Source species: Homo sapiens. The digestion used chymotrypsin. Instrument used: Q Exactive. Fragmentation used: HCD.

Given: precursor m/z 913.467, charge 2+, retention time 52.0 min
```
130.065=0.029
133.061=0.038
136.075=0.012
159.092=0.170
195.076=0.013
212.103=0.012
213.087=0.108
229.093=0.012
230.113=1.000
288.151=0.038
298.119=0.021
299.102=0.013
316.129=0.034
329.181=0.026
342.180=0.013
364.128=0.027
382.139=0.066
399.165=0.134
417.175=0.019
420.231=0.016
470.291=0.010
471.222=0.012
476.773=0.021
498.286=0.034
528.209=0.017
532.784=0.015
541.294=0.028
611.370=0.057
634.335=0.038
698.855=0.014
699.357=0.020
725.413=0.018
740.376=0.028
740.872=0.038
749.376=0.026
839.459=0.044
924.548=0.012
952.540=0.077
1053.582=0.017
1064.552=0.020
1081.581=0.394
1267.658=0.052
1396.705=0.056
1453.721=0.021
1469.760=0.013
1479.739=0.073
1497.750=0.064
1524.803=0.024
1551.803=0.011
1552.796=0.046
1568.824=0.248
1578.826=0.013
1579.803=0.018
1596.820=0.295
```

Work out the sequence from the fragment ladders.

The neutral mass is 1824.919 Da for the 2+ precursor at m/z 913.467.

y series from the C-terminal end, starting value H2O + H+ (19.018):
y1 133.061: +114.043 = N
y2 230.113: +97.052 = P
y3 329.181: +99.068 = V
The gap from the last y ion to the whole peptide (MH+) is 1496.75, which corresponds to residues not identified by this step

b ladder as read from the N-terminus, with a proton (1.007) as the base:
b2 288.151: +287.144 = maybe M + R, or T + W; order not shown
b4 498.286: +210.135 = maybe L/I + P; order not shown
b5 611.370: +113.084 = L/I
b6 725.413: +114.043 = N
b7 839.459: +114.046 = N
b8 952.540: +113.081 = L/I
b9 1081.581: +129.041 = E
b10 1267.658: +186.077 = W
b11 1396.705: +129.047 = E
b12 1497.750: +101.045 = T
b13 1596.820: +99.070 = V
From the final b ion to the full peptide (MH+, water subtracted): 211.10 = maybe N + P; order not shown

So far the sequence reads [287.144][210.135]LNNLEWETVPN, with masses in place of the unread parts. Leu and Ile weigh the same, so both are written L.

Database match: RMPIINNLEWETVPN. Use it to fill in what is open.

The gap of 287.144 is RM, calculated 287.142.
The gap of 210.135 is PI, calculated 210.137.
Its calculated mass is 1824.919 Da, and the precursor gives 1824.919.

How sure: almost certain
Identified fragments: 133.061 (y1) | 230.113 (y2) | 329.181 (y3) | 288.151 (b2) | 498.286 (b4) | 611.370 (b5) | 725.413 (b6) | 839.459 (b7) | 420.231 (b7^2) | 952.540 (b8) | 476.773 (b8^2) | 1081.581 (b9) | 541.294 (b9^2) | 1267.658 (b10) | 634.335 (b10^2) | 1396.705 (b11) | 698.855 (b11^2) | 1497.750 (b12) | 749.376 (b12^2) | 1596.820 (b13) | 212.103 (y2-18) | 213.087 (y2-17) | 1064.552 (b9-17) | 532.784 (b9-17^2) | 1479.739 (b12-18) | 740.376 (b12-18^2) | 740.872 (b12-17^2) | 1579.803 (b13-17) | 470.291 (a4) | 924.548 (a8) | 1053.582 (a9) | 1469.760 (a12) | 1568.824 (a13) | 229.093 (internal NN) | 298.119 (internal EW-18) | 316.129 (internal EW) | 342.180 (internal INN) | 399.165 (internal WET-18) | 417.175 (internal WET) | 471.222 (internal NNLE) | 159.092 (imm W) | 699.357 (b11^2+i)